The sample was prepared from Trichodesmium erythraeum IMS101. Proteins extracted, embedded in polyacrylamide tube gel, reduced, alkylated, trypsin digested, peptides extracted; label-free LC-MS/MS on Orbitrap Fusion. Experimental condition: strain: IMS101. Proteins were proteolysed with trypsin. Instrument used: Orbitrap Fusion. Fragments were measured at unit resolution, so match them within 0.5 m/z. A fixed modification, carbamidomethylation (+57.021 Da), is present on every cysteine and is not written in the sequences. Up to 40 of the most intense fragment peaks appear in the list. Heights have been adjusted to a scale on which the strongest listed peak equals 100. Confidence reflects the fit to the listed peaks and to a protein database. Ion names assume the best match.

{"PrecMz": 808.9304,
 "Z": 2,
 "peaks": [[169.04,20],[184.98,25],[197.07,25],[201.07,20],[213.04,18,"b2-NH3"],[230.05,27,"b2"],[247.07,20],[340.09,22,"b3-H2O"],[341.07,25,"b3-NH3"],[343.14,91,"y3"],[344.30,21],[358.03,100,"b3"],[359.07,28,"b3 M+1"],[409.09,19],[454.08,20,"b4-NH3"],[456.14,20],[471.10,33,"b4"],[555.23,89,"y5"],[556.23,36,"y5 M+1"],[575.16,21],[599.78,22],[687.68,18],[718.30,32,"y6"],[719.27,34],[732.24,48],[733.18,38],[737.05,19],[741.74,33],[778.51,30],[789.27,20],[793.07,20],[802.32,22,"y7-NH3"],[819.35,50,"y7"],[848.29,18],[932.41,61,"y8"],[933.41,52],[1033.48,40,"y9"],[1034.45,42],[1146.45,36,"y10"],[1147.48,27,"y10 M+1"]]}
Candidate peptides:
#1 NDQLLTITYPDPVK: almost certain
PTMs: none | Theoretical neutral mass: 1615.8457 Da | Share of listed intensity explained: 56% | Protein: AAA+ ATPase domain-containing protein (Tery_4062, Q10XF0) | Protein positions: 191-204 | Order not shown by the fragments: N1-D2, P10-D11, P12-K14